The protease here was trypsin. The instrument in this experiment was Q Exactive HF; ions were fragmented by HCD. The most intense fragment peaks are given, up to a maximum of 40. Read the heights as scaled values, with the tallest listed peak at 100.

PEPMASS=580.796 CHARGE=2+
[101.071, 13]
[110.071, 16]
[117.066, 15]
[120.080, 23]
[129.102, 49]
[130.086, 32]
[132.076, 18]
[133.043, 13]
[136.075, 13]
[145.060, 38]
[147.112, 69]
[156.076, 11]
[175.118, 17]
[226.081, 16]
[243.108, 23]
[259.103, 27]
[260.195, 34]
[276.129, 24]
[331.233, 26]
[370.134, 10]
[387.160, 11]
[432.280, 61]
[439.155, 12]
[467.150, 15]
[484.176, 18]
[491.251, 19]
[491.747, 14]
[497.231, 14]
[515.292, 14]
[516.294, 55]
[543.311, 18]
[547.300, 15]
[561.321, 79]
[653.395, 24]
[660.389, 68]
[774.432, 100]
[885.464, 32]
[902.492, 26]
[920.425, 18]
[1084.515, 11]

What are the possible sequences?
1. SGNQNVETALK: 0.99

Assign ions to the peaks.
- Imm-Q, 101.07
- a(2), 117.07
- y(1)-18, 129.10
- y(1)-17, 130.09
- b(2), 145.06
- y(1), 147.11
- internal-NQ, 243.11
- b(3), 259.10
- y(2), 260.20
- y(3), 331.23
- b(4)-17, 370.13
- b(4), 387.16
- y(4), 432.28
- b(5)-17, 484.18
- y(5)-18, 543.31
- y(5), 561.32
- y(6), 660.39
- y(7), 774.43
- y(8)-17, 885.46
- y(8), 902.49

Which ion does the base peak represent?
The m/z 774.432 peak is y(7), meaning the last 7 residues (NVETALK), charge 1+.

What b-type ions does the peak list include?
b2, b3 and b4.